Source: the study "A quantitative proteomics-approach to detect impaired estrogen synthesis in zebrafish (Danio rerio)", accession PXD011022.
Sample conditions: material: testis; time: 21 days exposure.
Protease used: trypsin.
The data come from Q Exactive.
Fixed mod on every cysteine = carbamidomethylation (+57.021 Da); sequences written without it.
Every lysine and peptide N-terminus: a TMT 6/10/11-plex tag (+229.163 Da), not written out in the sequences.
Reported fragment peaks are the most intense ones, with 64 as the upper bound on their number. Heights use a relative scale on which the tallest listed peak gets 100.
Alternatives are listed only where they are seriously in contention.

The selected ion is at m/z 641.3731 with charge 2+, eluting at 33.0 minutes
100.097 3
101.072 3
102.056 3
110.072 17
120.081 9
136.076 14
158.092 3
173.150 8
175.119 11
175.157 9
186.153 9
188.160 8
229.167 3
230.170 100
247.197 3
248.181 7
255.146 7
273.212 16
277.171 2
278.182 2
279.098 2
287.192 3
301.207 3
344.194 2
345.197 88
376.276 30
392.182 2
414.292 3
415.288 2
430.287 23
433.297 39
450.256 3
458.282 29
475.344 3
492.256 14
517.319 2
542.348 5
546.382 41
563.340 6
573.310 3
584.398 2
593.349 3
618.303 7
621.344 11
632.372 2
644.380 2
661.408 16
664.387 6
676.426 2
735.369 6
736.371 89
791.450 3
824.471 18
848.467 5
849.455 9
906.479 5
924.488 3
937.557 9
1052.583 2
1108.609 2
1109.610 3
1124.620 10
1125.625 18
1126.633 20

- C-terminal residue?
  Lysine, i.e. K.

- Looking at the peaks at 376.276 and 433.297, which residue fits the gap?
  The step is 57.021; glycine (G) has residue mass 57.021 and matches it.

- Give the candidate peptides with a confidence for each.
  1. DIYDIGK (confidence 99%)

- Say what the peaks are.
  y1 +K = 376.28; y2 +G = 433.30; y3 +I = 546.38; y4 +D = 661.41; y5 +Y = 824.47; y6 +I = 937.56; b1 +D = 345.20; b2 +I = 458.28; b3 +Y = 621.34; b4 +D = 736.37; b5 +I = 849.46; b6 +G = 906.48; y2-H2O = 415.29; y4-NH3 = 644.38; a2 = 430.29; a3 = 593.35; precursor-H2O²⁺ = 632.37; internal-YD = 279.10; internal-IYD = 392.18; Imm-Y = 136.08; tag ion = 230.17
Apparently also in the isolation window: GYLIDGYPR [z=2] - y1 = 175.12; b2 = 450.26; y4 = 492.26; b3 = 563.34; b4 = 676.43; b5 = 791.45; b6 = 848.47